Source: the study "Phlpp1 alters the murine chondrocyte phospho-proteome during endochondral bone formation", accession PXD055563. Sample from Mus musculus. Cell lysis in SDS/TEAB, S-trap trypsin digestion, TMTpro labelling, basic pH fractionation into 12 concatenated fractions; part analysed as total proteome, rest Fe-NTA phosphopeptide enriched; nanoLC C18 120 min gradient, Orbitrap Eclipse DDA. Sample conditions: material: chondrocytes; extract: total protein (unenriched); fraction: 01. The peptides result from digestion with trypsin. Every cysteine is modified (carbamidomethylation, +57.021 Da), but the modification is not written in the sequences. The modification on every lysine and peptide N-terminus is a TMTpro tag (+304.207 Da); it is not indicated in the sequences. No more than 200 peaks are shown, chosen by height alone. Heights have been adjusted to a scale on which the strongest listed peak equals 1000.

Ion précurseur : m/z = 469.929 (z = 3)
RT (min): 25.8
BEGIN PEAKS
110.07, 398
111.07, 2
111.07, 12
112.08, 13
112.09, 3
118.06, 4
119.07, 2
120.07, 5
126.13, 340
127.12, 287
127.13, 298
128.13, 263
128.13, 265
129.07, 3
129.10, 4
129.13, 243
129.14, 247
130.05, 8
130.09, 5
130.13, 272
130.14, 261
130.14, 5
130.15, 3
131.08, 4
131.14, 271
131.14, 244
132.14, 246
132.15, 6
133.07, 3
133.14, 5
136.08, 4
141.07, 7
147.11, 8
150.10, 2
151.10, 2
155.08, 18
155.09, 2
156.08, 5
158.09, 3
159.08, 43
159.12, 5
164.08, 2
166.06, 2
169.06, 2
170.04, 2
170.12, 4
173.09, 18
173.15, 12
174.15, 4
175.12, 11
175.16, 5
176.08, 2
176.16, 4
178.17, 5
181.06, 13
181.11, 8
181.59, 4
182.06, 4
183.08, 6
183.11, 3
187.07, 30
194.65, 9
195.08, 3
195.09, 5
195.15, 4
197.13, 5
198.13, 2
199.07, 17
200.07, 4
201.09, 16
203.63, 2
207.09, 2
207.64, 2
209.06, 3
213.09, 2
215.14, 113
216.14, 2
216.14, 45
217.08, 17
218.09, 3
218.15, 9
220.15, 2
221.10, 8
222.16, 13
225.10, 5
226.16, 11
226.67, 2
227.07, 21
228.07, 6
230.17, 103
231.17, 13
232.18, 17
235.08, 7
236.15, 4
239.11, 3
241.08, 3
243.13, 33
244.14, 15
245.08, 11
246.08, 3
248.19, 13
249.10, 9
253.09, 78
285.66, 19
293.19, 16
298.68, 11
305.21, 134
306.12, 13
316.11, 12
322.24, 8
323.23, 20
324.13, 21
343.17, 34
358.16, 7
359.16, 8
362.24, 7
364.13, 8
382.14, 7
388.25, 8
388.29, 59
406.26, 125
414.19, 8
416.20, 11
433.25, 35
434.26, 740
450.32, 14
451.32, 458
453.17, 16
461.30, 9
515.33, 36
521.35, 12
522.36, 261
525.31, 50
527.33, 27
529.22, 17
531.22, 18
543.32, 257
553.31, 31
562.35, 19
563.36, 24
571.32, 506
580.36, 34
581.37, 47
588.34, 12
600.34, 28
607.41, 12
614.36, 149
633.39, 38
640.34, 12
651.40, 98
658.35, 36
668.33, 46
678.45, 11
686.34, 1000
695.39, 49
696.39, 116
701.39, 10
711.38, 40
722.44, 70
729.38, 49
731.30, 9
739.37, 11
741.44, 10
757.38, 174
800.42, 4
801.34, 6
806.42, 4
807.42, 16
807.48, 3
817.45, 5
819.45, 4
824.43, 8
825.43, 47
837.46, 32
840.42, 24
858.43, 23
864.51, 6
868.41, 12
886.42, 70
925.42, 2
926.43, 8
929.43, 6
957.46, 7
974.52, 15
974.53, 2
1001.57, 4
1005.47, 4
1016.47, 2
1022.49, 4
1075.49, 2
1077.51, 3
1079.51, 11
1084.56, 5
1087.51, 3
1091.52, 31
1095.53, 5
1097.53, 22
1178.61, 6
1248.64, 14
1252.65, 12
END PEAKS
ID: EHDAEAK [0.99]
Formula: C48[13C]14H100N12[15N]4O20
Theoretical neutral mass: 1406.7651 Da
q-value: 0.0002
Taxon: Mus musculus
Precursor neutral mass: 1406.765 Da
Stretches of unproven order: none
Fragment assignments:
110.07: immonium H
111.07: immonium H isotope
126.13: tag reporter
127.12: tag reporter
127.13: tag reporter
128.13: tag reporter
128.13: tag reporter
129.13: tag reporter
129.14: tag reporter
130.13: tag reporter
130.14: tag reporter
130.14: tag reporter
130.15: tag reporter
131.14: tag reporter
131.14: tag reporter
132.14: tag reporter
132.15: tag reporter
133.14: tag reporter
159.08: int DA-CO
173.09: int AE-CO
183.08: int AE-H2O
187.07: int DA
201.09: int AE
225.10: int HD-CO
226.16: y1(2+)
226.67: y1(2+) isotope
253.09: int HD
305.21: whole tag
316.11: int DAE
324.13: int HDA
406.26: a1
434.26: b1
451.32: y1
453.17: int HDAE
522.36: y2
543.32: a2
553.31: b2-H2O
571.32: b2
633.39: y3-H2O
651.40: y3
658.35: a3
668.33: b3-H2O
686.34: b3
722.44: y4
729.38: a4
739.37: b4-H2O
757.38: b4
819.45: y5-H2O
837.46: y5
858.43: a5
868.41: b5-H2O
886.42: b5
957.46: b6
974.52: y6